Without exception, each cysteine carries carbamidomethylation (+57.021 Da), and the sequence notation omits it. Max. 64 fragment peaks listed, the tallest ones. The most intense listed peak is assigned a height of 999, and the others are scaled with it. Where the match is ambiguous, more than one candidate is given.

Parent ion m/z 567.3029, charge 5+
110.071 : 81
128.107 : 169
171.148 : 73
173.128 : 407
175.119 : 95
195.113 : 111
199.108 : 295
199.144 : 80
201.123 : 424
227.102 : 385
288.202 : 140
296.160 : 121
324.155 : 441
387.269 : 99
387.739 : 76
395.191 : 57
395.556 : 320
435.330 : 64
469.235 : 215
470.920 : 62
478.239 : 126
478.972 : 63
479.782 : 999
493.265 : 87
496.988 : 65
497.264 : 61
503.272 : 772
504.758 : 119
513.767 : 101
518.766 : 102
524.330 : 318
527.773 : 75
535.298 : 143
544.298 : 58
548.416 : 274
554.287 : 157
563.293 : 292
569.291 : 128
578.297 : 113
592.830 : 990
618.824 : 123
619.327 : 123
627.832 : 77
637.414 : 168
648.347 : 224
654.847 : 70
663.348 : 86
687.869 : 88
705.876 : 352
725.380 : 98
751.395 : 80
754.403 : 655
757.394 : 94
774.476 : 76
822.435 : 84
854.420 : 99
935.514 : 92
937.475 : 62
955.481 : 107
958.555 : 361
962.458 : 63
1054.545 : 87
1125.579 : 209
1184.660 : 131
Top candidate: VTPQKEELETVAPPEPEPSHIHVLR
Chance of being right: 99%
Mods: none | Formula: C126H202N34O40 | Precursor mass error: -1.3 ppm | Explained intensity: 75% | Observed mass: 2831.478 Da | Residues the ladder does not order: V1-T2, P3-E9, P14-E15, P18-S19
Matched peaks:
- 110.07: imm(H)
- 173.13: a2
- 175.12: y1
- 195.11: internal PP
- 199.11: internal TP
- 201.12: b2
- 227.10: internal PE
- 288.20: y2
- 324.16: internal PPE
- 387.27: y3
- 387.74: y6++
- 395.19: internal APPE
- 395.56: y10+++
- 470.92: y12+++
- 479.78: y8++
- 503.27: y13+++
- 518.77: b9-H2O++
- 524.33: y4
- 527.77: b9++
- 535.30: y9-H2O++
- 544.30: y9++
- 569.29: b10-H2O++
- 578.30: b10++
- 592.83: y10++
- 618.82: b11-H2O++
- 619.33: b11-H2O++ isotope
- 627.83: b11++
- 637.41: y5
- 648.35: y11-H2O++
- 663.35: b12++
- 705.88: y12++
- 725.38: internal PQKEEL
- 751.40: b14-H2O++
- 754.40: y13++
- 774.48: y6
- 958.56: y8
- 1054.55: b9
- 1184.66: y10

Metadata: Sample species: Homo sapiens. The experiment used HCD for fragmentation.